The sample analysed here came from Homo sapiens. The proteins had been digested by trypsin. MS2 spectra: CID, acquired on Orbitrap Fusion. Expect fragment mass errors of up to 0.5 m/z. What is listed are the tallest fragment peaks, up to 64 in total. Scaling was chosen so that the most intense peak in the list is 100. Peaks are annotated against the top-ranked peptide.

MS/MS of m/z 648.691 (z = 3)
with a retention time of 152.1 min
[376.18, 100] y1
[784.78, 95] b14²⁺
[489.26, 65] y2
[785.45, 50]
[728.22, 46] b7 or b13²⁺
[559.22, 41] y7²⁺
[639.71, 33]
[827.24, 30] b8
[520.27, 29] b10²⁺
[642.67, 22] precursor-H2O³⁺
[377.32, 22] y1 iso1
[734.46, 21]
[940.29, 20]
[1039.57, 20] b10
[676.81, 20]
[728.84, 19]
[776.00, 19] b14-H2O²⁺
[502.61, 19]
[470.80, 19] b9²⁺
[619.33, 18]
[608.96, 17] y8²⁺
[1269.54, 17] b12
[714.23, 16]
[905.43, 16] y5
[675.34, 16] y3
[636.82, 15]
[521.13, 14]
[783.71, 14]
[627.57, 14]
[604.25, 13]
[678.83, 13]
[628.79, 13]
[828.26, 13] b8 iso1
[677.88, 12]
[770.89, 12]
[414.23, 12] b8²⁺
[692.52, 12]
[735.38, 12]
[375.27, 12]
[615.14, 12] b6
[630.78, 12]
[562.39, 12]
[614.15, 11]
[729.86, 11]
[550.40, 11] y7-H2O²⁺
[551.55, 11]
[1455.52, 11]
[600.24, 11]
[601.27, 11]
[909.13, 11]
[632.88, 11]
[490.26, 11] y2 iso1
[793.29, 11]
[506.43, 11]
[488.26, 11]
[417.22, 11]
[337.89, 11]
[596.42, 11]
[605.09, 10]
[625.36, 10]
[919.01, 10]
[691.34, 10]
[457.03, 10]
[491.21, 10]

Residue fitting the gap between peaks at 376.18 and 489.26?
The two peaks differ by 113.08; this matches leucine or isoleucine (L/I), residue mass 113.08.

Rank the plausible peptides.
VQSDGQIVLVDDWIK(tmt)
Chance of being right: 0.99

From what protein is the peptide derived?
ATP-dependent RNA helicase A (DHX9, Q08211), residues 1075 to 1089.

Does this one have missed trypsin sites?
No missed sites.

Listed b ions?
b6, b8, b9, b10, b12 and b14.